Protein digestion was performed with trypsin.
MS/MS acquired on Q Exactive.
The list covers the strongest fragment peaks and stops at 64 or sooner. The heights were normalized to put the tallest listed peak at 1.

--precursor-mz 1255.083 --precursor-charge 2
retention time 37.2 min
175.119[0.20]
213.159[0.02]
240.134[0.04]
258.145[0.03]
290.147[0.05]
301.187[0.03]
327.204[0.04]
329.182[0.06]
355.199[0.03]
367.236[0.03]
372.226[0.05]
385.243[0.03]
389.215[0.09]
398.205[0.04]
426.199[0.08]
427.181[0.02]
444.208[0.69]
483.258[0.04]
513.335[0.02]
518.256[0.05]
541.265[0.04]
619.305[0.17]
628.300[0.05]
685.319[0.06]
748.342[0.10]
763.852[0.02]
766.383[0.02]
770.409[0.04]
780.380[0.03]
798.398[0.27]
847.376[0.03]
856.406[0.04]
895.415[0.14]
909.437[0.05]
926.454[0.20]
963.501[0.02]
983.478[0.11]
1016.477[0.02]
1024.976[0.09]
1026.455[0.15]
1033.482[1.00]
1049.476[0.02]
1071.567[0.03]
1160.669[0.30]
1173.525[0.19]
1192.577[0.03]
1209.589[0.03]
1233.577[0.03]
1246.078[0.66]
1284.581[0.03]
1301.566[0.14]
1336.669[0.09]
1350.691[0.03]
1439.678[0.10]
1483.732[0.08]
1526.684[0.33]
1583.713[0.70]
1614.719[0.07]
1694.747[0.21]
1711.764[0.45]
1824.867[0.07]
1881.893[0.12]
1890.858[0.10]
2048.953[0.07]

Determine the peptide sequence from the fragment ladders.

Given a precursor m/z of 1255.083 and a charge of 2+, the neutral mass equals 2508.151 Da.

y-ion ladder, read starting at the C-terminus, from H2O plus a proton (19.018):
y1 175.119: +156.101 = R
y2 290.147: +115.028 = D
y3 389.215: +99.068 = V
y4 518.256: +129.041 = E
y5 619.305: +101.049 = T
y6 748.342: +129.037 = E
y7 895.415: +147.073 = F
y8 1026.455: +131.040 = M
y9 1173.525: +147.070 = F
y10 1301.566: +128.041 = Q
y12 1526.684: +225.118 = a gap, perhaps P + Q
y13 1583.713: +57.029 = G
y14 1711.764: +128.051 = Q
y15 1824.867: +113.103 = L/I
y16 1881.893: +57.026 = G
From the final y ion to the whole peptide (MH+): 627.27 = unidentified residues

The b series is read from the N-terminus and starts from a proton (1.007):
b2 258.145: +257.138 = a gap, perhaps E + K, or R + T
b3 329.182: +71.037 = A
b4 444.208: +115.026 = D
b5 541.265: +97.057 = P
b6 628.300: +87.035 = S
b7 685.319: +57.019 = G
b8 798.398: +113.079 = L/I
b9 926.454: +128.056 = Q
b10 983.478: +57.024 = G
b? 1483.732: +500.254 = unidentified residues

Partial sequence: <gap 257.138>ADPSGLQG<gap 225.118>QFMFETEVDR. I and L are not distinguished.

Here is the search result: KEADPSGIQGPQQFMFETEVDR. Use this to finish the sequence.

Gap 257.138 -> KE (257.138)
Gap 225.118 -> PQ (225.111)
Peptide mass: 2508.159 Da (calculated).

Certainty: 99%
Fragment matches:
175.119: y1
240.134: b2-H2O
258.145: b2
290.147: y2
301.187: a3
329.182: b3
355.199: PSGI internal
389.215: y3
426.199: b4-H2O
427.181: b4-NH3
444.208: b4
483.258: PSGIQ internal
518.256: y4
541.265: b5
619.305: y5
628.300: b6
685.319: b7
748.342: y6
763.852: y12++
770.409: a8
780.380: b8-H2O
798.398: b8
847.376: y14-H2O++
856.406: y14++
895.415: y7
909.437: b9-NH3
926.454: b9
983.478: b10
1024.976: y18-NH3++
1026.455: y8
1033.482: y18++
1173.525: y9
1246.078: precursor-H2O++
1284.581: y10-NH3
1301.566: y10
1336.669: b13
1483.732: b14
1526.684: y12
1583.713: y13
1694.747: y14-NH3
1711.764: y14
1824.867: y15
1881.893: y16
1890.858: b17
2048.953: y18-NH3